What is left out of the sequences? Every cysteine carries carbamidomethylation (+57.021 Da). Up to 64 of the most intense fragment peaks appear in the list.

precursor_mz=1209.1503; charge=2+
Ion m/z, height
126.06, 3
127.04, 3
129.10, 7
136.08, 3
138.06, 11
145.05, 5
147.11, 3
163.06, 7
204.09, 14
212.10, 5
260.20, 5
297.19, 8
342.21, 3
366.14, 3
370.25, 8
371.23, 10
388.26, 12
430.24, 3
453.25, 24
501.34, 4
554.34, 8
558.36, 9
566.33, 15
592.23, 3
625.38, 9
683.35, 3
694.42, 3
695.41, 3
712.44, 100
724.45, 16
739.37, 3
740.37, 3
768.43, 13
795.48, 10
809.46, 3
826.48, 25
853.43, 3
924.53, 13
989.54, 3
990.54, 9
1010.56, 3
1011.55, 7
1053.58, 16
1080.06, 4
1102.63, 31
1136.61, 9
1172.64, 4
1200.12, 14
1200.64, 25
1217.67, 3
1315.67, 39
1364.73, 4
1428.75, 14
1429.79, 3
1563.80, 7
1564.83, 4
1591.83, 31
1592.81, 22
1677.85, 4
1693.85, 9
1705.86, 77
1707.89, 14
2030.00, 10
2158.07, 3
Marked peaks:
  129.10 y1-18
  136.08 imm Y
  147.11 y1
  212.10 int. NP
  260.20 y2
  370.25 y3-18
  371.23 y3-17
  388.26 y3
  453.25 int. PGGLQ
  501.34 y4
  554.34 b5
  558.36 y5
  566.33 int. PGGLQL
  625.38 b6
  695.41 y7-17
  712.44 y7
  724.45 b7
  795.48 b8
  809.46 y8-17
  826.48 y8
  853.43 b15^2
  924.53 b9
  989.54 y9
  1053.58 b10
  1102.63 y10
  1172.64 a11
  1200.64 b11
  1217.67 y11
  1315.67 b12
  1364.73 y12
  1428.75 b13
  1591.83 b14
  1677.85 a15
  1693.85 y15
  1705.86 b15
  2158.07 b20
Matches:
1. GRVQLAVAEEFDLYNPGGLQLK: 99%
Modifications: none
Formula: C109H173N29O33
Precursor error: +4.5 ppm
Share of listed intensity explained: 74%
Taxon: Homo sapiens
Stretches of unproven order: G1-L5, P16-G17

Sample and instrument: organism=Homo sapiens. How were the ions fragmented? By HCD.